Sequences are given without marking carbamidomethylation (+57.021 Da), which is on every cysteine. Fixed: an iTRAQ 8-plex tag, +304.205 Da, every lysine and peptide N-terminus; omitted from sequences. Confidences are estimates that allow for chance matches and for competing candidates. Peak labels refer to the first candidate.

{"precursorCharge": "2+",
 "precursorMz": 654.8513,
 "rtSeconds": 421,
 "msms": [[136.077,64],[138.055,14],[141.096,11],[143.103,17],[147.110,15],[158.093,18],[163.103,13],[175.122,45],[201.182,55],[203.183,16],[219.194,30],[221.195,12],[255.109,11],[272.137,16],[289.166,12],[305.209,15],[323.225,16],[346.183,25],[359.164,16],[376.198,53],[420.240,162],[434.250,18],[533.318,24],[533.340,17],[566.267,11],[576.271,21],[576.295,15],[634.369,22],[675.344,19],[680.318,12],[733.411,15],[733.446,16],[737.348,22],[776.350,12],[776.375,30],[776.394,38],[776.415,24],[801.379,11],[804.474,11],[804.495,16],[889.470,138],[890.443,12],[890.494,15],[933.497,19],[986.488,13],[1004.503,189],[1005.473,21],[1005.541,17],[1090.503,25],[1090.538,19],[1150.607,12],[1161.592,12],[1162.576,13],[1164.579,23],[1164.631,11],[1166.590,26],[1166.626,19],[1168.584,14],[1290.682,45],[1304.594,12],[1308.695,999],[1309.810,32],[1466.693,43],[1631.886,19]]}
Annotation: 175.122 y1, 289.166 y2, 376.198 y3, 576.271 y5, 675.344 y6, 776.394 y7, 889.470 y8, 420.240 b1, 533.318 b2, 634.369 b3, 733.446 b4, 804.474 b5, 158.093 y1-NH3, 272.137 y2-NH3, 359.164 y3-NH3
Best match: DITVAESNR (confidence 0.99)
Mods: only the fixed ones
Formula: C47[13C]7H93N16[15N]O20
Theoretical neutral mass: 1307.6988 Da
Cleavages seen: 8 of 8
Observed mass: 1307.688 Da

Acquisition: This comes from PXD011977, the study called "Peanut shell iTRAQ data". The material is from Arachis hypogaea. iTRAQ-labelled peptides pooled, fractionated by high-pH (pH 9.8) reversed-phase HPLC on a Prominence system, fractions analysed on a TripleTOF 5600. Conditions of this sample: run type: fraction series; material: shell; extract: high-pH reversed-phase peptide fraction; itraq channels: mixed treatment conditions. Protease used: trypsin. Recorded on TripleTOF 5600.